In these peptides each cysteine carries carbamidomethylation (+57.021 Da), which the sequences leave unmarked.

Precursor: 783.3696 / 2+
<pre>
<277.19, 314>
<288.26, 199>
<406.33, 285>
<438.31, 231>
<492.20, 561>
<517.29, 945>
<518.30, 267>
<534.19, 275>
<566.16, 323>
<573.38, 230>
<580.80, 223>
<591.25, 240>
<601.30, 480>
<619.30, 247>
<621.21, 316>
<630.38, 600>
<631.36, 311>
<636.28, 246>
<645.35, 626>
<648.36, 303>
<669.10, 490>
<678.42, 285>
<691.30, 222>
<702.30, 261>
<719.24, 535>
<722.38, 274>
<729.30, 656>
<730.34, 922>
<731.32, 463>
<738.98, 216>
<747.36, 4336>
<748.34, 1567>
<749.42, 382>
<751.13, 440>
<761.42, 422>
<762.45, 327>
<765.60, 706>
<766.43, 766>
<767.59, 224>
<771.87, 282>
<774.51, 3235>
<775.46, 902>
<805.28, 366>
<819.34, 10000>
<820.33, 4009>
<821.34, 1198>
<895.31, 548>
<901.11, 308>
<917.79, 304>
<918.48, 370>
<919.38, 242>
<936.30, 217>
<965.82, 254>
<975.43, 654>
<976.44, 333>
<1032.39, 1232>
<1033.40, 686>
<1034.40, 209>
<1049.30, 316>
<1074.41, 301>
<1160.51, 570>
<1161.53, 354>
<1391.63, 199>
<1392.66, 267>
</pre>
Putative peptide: LYEQGGVPTEGMER (very high, 99%)
PTMs: none | Error: +3.5 ppm | Share of listed intensity explained: 73% | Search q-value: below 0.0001
Peak assignments:
y4 492.20
y5 621.21
y6 722.38
y7 819.34
y8 918.48
y9 975.43
y10 1032.39
y11 1160.51
y11 2+ 580.80
y12 2+ 645.35
b2 277.19
b4 534.19
b5 591.25
b6 648.36
b7 747.36
b10 1074.41
b13 1391.63
b4-NH3 517.29
b5-H2O 573.38
b6-H2O 630.38
b7-H2O 729.30
b7-NH3 730.34
precursor-H2O 2+ 774.51
b4-NH3 iso1 518.30
b7-NH3 iso1 731.32
b7 iso1 748.34
y7 iso1 820.33
y8 iso1 919.38
y9 iso1 976.44
y10 iso1 1033.40
y11 iso1 1161.53

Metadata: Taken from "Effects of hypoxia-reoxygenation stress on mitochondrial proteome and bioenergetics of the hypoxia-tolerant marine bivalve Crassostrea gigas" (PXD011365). The sample originates from Magallana gigas. Conditions of this sample: material: gill mitochondria; extract: phosphoprotein-enriched mitochondrial proteins. Proteins were proteolysed with trypsin. Expect fragment mass errors of up to 0.5 m/z.